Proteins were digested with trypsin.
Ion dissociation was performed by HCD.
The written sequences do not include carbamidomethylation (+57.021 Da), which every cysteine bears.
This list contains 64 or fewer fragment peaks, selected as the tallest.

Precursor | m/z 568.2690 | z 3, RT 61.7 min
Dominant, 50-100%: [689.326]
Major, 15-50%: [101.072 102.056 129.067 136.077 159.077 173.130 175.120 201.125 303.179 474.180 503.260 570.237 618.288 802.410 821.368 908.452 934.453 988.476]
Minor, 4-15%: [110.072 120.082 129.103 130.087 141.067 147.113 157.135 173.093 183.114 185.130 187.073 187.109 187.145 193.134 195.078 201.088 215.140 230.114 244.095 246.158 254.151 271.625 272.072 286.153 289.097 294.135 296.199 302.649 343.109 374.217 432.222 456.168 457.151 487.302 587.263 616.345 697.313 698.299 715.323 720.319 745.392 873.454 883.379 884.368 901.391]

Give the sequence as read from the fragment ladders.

The precursor sits at m/z 568.2690 with charge 3+, so the neutral mass is 1701.785 Da.

y ions: C-terminus first, starting mass water plus a proton (19.018):
y1 175.120: +156.102 = R
y2 303.179: +128.059 = Q
y3 432.222: +129.043 = E
y4 503.260: +71.038 = A
y5 618.288: +115.028 = D
y6 689.326: +71.038 = A
y7 802.410: +113.084 = L/I
y8 873.454: +71.044 = A
y9 988.476: +115.022 = possibly D
Spacing between the final y ion and MH+: 714.32 = a gap (residues unknown)

b series, N-terminal end first, starting from the mass of a proton (1.007):
b2 289.097: +288.090 = perhaps C(+57.02) + Q (order unknown)
b4 474.180: +185.083 = perhaps A + N, or G + Q (order unknown)
b5 587.263: +113.083 = L/I
b6 715.323: +128.060 = Q
b 901.391: +186.068 = perhaps W, or A + D, or E + G (order unknown)

Result: [gap 288.090][gap 185.083]LQ[gap 115.022]ALADAEQR, incomplete where a mass is shown. L = Leu or Ile.

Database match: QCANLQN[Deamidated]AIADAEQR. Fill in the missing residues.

QC[Carbamidomethyl] weighs 288.089, for the gap of 288.090.
AN weighs 185.080, for the gap of 185.083.
N[Deamidated] weighs 115.027, for the gap of 115.022.
The peptide's calculated mass is 1701.774 Da.

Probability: 99%
Peaks accounted for:
y6 689.326
y5 618.288
y7 802.410
y4 503.260
b4 474.180
y9 988.476
y1 175.120
y2 303.179
imm(E) 102.056
a1 101.072
b5-NH3 570.237
internal N[Deamidated]A-CO 159.077
b5 587.263
internal AI-CO 157.135
internal N[Deamidated]A 187.073
b4-NH3 457.151
internal AE 201.088
b4-H2O 456.168
b2-NH3 272.072
b8 901.391
b8-NH3 884.368
internal AE-CO 173.093
internal AI 185.130
y8 873.454
b2 289.097
b6 715.323
y3 432.222
y2-NH3 286.153
b3-NH3 343.109
b8-H2O 883.379
b6-NH3 698.299
b6-H2O 697.313
internal QN[Deamidated] 244.095